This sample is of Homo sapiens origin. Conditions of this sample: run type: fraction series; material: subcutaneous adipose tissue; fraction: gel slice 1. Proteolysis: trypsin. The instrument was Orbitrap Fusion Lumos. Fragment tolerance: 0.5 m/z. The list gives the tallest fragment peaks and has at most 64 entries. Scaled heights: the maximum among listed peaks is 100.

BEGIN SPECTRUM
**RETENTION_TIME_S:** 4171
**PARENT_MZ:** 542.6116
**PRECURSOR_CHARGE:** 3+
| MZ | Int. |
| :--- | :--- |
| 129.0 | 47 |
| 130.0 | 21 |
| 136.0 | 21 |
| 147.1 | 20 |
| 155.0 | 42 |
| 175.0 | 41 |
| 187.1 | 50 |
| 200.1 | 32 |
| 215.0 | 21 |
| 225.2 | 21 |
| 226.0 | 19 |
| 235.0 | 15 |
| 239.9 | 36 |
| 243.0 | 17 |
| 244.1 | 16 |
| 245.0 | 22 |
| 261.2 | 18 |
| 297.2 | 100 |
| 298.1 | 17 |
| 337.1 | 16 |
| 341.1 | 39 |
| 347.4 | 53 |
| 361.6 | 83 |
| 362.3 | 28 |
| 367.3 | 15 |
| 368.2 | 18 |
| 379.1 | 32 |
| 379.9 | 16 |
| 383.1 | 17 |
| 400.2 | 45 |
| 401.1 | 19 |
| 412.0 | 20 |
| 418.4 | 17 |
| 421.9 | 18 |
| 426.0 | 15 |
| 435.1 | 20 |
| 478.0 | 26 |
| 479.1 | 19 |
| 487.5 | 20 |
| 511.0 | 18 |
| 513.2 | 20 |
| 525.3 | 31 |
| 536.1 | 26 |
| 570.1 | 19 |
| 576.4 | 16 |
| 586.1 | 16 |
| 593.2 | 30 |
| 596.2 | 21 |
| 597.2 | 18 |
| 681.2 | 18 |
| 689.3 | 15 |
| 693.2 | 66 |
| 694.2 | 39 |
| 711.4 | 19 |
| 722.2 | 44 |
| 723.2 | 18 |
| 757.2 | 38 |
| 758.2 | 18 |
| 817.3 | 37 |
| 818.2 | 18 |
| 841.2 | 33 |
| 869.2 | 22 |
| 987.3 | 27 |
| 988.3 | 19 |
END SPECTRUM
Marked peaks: 297.2 is b(5)++, 361.6 is b(6)++, 129.0 is a(1), 400.2 is y(3), 722.2 is b(6), 175.0 is y(1), 341.1 is b(3), 757.2 is y(6), 239.9 is b(4)++, 379.1 is y(6)++, 593.2 is b(5), 869.2 is b(7), 513.2 is y(4), 435.1 is b(7)++, 723.2 is b(6) isotope, 758.2 is y(6) isotope, 383.1 is y(3)-NH3
Peptide candidates:
1) RLAHDEFPM(+15.99)LPQR [99%]
Modified residues: oxidation on M9; Chemical formula: C71H112N22O20S; Theoretical neutral mass: 1624.8144 Da; Share of listed intensity explained: 37%; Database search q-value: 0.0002; Species: Homo sapiens; Measured neutral mass: 1624.813 Da; Residues whose order the peaks leave open: R1-A3, P8-M9, P11-Q12